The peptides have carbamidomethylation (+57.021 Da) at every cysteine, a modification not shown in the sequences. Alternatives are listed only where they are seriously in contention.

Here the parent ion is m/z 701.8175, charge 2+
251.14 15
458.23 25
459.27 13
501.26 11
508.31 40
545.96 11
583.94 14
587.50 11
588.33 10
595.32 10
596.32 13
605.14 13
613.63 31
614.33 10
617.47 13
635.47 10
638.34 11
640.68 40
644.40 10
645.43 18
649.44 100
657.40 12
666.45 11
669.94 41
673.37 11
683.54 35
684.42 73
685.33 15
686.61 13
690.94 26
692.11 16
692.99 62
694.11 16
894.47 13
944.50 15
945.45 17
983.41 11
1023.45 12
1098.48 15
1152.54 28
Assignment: LHEGKAEM[Oxidation]ADQAS [0.99]
Mods: oxidation on M8; Formula: C56H91N17O23S; Share of listed intensity explained: 36%; Bonds covered: 8 of 12; Source protein: Complement C4-A (C4A, P0C0L4); Position in protein: 1274-1286; Neutral mass: 1401.620 Da; Termini: one end was not made by the enzyme
Peaks accounted for: y6 (638.34); y10 (1023.45); y11 (1152.54); y12++ (645.43); b2 (251.14); b9 (983.41); b10 (1098.48); b11++ (613.63); b12++ (649.44); b8-H2O (894.47); precursor-H2O++ (692.99)

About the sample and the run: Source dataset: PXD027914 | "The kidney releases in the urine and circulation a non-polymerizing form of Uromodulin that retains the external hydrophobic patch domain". The specimen is from Homo sapiens. The sample: method: Orbitrap Fusion Lumos, chymotrypsin digest, CID. Proteins were proteolysed with chymotrypsin. Which fragmentation method? CID. Low-resolution MS/MS; allow 0.5 m/z on fragment masses.